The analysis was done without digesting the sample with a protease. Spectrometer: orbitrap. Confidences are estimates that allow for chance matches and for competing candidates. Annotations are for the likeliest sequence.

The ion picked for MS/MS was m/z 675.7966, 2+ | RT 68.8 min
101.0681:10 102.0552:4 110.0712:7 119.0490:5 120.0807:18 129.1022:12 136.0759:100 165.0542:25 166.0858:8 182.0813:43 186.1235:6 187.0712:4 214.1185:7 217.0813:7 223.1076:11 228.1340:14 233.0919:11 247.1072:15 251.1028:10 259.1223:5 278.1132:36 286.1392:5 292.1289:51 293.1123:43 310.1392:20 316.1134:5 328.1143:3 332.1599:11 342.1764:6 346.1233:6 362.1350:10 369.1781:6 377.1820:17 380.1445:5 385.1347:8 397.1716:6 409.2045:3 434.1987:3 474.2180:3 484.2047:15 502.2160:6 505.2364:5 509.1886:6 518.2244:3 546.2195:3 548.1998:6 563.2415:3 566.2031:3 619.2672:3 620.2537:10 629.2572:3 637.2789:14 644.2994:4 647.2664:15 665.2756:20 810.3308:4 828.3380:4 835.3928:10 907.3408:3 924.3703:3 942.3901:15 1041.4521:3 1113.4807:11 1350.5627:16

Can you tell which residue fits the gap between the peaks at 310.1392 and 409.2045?
Taking the difference yields 99.0653, in agreement with valine (V), residue mass 99.0684.

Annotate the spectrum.
y1 at 182.08, y2 at 310.14, y3 at 409.20, b2 at 251.10, b3 at 380.14, b4 at 509.19, b5 at 566.20, b6 at 665.28, b7 at 828.34, b8 at 942.39, b9 at 1041.45, y2-H2O at 292.13, y2-NH3 at 293.11, y4-H2O at 505.24, b2-H2O at 233.09, b3-H2O at 362.14, b5-H2O at 548.20, b6-H2O at 647.27, b7-H2O at 810.33, b8-H2O at 924.37, a2 at 223.11, a6 at 637.28, int(NV-CO) at 186.12, int(EG) at 187.07, int(NV) at 214.12, int(SE) at 217.08, int(VQ) at 228.13, int(YN) at 278.11, int(EGV) at 286.14, int(EEG) at 316.11, int(SEE-H2O) at 328.11, int(NVQ) at 342.18, int(SEE) at 346.12, int(VYN) at 377.18, imm. E at 102.06, imm. Y at 136.08

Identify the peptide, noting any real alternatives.
YSEEGVYNVQY (prob. 0.99)

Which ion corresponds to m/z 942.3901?
m/z 942.3901, ion b8, the first 8 residues (YSEEGVYN), charge 1+.

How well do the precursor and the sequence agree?
Expected m/z 675.7961; deviation +0.8 ppm.

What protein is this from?
Palmitoyl-protein thioesterase ABHD10, mitochondrial (ABHD10, Q9NUJ1), residues 209 to 219.

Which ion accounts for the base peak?
m/z: 136.0759 | Ion: imm. Y | Description: the immonium ion of tyrosine